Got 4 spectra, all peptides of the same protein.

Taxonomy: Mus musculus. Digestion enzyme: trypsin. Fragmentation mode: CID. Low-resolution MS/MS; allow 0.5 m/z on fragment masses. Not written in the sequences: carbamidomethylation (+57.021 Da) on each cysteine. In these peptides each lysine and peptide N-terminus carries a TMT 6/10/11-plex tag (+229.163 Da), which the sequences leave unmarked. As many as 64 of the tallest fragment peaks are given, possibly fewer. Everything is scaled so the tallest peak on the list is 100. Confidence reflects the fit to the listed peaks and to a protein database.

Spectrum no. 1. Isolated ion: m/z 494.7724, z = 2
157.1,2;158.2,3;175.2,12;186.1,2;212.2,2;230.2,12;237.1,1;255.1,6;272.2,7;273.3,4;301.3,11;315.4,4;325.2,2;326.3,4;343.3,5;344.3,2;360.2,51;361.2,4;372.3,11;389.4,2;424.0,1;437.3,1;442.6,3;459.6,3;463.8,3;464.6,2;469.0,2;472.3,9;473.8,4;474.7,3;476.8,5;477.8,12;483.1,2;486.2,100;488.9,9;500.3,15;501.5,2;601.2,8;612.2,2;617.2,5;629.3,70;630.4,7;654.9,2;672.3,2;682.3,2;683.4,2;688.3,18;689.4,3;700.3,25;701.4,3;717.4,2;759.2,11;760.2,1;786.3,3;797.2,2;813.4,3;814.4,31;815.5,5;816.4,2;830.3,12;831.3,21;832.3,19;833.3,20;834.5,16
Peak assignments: 175.2 y1 +R; 360.2 y3 +AN; 617.2 y5 +QE; 688.3 y6 +A; 301.3 b1 +A; 372.3 b2 +A; 500.3 b3 +Q; 629.3 b4 +E; 700.3 b5 +A; 814.4 b6 +N; 158.2 y1-17; 272.2 y2-17; 343.3 y3-17; 682.3 b5-18; 683.4 b5-17; 472.3 a3; 601.2 a4; 486.2 prec-18^2; 361.2 y3 iso1; 501.5 b3 iso1; 630.4 b4 iso1; 689.4 y6 iso1; 701.4 b5 iso1; 815.5 b6 iso1
Possible identities:
1) AAQEANR: 0.99

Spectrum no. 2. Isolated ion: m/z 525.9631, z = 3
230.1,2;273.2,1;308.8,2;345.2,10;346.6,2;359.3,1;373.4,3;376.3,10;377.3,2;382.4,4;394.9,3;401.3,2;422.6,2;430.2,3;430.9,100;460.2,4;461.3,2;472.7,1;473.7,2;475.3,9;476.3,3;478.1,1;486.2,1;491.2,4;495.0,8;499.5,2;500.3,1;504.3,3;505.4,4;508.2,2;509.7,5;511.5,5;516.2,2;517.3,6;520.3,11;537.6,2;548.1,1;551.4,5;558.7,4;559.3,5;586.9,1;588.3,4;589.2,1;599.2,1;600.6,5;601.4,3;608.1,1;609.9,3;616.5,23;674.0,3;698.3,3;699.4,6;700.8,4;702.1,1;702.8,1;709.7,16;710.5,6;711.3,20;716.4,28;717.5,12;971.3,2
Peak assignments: 376.3 y1 +K; 475.3 y2 +V; 716.4 y4 +QL; 616.5 y8^2; 345.2 b1 +D; 460.2 b2 +D; 430.9 b5^2 +RED; 551.4 b7^2 +QL; 520.3 prec-18^3; 377.3 y1 iso1; 461.3 b2 iso1; 476.3 y2 iso1; 717.5 y4 iso1
Possible identities:
1) DDREDQLVK: 0.99

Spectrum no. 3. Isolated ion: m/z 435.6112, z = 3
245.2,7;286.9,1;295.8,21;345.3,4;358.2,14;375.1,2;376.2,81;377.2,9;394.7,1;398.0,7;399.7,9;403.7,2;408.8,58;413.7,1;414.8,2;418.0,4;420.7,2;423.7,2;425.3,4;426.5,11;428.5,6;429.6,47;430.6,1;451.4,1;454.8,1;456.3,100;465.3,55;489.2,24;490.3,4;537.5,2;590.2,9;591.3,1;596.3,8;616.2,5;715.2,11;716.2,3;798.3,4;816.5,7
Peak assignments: 376.2 y1 +K; 489.2 y2 +L; 245.2 y2^2; 590.2 y3 +T; 295.8 y3^2; 345.3 y4^2 +V; 616.2 b4; 715.2 b5 +V; 816.5 b6 +T; 408.8 b6^2; 465.3 b7^2 +L; 798.3 b6-18; 399.7 b6-18^2; 456.3 b7-18^2; 358.2 b5^2 or y1-18; 429.6 prec-18^3; 377.2 y1 iso1; 490.3 y2 iso1; 591.3 y3 iso1; 716.2 b5 iso1
Possible identities:
1) SIGEVTLK: 0.99

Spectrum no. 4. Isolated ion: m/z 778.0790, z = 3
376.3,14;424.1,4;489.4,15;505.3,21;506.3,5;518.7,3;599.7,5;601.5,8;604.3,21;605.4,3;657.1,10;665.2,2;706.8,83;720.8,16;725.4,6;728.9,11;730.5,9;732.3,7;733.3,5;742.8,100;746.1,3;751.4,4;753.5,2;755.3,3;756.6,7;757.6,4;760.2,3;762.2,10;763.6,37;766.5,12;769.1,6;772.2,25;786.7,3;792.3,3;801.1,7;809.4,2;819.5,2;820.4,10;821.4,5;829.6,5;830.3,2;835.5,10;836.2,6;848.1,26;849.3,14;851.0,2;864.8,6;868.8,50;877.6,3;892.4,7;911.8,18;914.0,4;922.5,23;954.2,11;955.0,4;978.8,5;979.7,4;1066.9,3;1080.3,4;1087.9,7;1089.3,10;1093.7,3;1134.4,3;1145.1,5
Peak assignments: 376.3 y1 +K; 489.4 y2 +L; 604.3 y3 +D; 732.3 y4 +Q; 892.4 y5 +C; 1134.4 y7 +NQ; 657.1 b7^2; 720.8 b8^2 +Q; 801.1 b9^2 +C; 922.5 b11^2 +QD; 819.5 a3; 772.2 prec-18^3; 605.4 y3 iso1
Possible identities:
1) KMETSYNQCQDLK: 0.99

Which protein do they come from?
CAP-Gly domain-containing linker protein 1 (Clip1, Q922J3).

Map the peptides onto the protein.
DDREDQLVK (866-874), SIGEVTLK (931-938), KMETSYNQCQDLK (967-979), AAQEANR (1013-1019).

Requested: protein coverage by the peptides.
3%, that is 37 of 1391 residues.